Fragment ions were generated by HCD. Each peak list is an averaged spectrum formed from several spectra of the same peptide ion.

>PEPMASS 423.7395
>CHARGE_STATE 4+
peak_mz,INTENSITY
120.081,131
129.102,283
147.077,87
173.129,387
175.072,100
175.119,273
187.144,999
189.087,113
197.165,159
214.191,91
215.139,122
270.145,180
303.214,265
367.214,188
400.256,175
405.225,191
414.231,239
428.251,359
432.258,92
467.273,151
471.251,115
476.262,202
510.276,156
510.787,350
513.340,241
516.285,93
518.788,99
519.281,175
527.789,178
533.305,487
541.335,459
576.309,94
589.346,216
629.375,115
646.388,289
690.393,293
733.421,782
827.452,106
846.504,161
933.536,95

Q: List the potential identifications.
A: KIDAIMSSLSITEKR
Conf.: secure, 99%

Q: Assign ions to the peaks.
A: int SS-CO = 147.077; int SS = 175.072; y1 = 175.119; int IT-CO = 187.144; a2 = 214.191; int IT = 215.139; y2 = 303.214; y6++ = 367.214; a4 = 400.256; b4 = 428.251; y3 = 432.258; y8++ = 467.273; y9++ = 510.787; a5 = 513.340; y4 = 533.305; b5 = 541.335; y10++ = 576.309; y5 = 646.388; y6 = 733.421; y7 = 846.504; y8 = 933.536